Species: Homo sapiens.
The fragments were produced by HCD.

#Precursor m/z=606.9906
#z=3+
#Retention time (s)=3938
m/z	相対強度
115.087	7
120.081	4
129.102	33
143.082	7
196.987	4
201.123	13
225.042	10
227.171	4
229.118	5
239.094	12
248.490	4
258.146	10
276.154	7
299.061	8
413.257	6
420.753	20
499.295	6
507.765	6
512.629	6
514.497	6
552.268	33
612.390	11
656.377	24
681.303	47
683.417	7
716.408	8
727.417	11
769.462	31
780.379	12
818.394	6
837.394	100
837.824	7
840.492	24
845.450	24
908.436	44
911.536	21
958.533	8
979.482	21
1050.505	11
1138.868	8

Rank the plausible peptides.
- SIRWLLAAAGVEFEEK | 0.90

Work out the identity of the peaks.
AA-CO internal (115.09), imm. F (120.08), y1-H2O (129.10), AA internal (143.08), b2 (201.12), VE internal (229.12), y2-H2O (258.15), y2 (276.15), b7^2 (420.75), y4 (552.27), b5 (656.38), y5 (681.30), b6 (769.46), y6 (780.38), y7 (837.39), b7 (840.49), y8 (908.44), b8 (911.54), y9 (979.48), y10 (1050.51)